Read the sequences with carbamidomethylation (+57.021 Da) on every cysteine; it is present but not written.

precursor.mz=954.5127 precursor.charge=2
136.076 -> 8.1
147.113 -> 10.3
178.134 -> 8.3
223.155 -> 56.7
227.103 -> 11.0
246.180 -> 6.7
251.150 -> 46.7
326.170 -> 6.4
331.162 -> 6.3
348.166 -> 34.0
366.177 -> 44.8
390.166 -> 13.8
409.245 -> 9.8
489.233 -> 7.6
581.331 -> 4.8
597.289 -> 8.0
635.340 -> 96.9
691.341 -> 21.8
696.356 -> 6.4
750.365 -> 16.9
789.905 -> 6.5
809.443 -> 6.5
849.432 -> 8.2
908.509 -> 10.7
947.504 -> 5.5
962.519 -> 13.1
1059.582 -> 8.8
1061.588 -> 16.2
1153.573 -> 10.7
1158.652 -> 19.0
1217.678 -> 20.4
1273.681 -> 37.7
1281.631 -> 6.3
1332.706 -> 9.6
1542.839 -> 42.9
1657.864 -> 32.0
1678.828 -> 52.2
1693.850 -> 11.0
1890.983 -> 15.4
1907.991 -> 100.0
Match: HIDPIDGVVLVDPEYVK, 0.99
Mods: none; Share of listed intensity explained: 70%; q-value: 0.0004; Organism: Nematostella vectensis; Measured neutral mass: 1907.011 Da; Residues the ladder does not order: H1-I2, P4-I5, G7-V8, P13-E14
Marked peaks: {"Imm-Y": 136.08, "y1+": 147.11, "a2+": 223.16, "internal PE": 227.10, "y2+": 246.18, "b2+": 251.15, "internal IDP": 326.17, "b3-H2O+": 348.17, "b3+": 366.18, "internal PEY": 390.17, "y3+": 409.25, "internal PEYV": 489.23, "internal PIDGVV": 581.33, "y5+": 635.34, "b6+": 691.34, "y6+": 750.37, "y7+": 849.43, "y8+": 962.52, "b10+": 1059.58, "y9+": 1061.59, "b11+": 1158.65, "y11+": 1217.68, "b12+": 1273.68, "y12+": 1332.71, "y14+": 1542.84, "y15+": 1657.86}

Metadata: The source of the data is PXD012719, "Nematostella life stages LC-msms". Taxon: Nematostella vectensis. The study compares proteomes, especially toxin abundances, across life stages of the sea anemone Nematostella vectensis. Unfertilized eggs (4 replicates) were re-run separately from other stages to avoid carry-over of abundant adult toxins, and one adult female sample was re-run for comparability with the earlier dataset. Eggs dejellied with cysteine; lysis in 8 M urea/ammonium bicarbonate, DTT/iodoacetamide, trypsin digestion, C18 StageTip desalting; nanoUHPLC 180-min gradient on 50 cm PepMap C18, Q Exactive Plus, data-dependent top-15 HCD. Proteins were subjected to digestion with trypsin. Peaks come from MaxQuant's processed lists, in which most multiply charged fragments are given as 1+.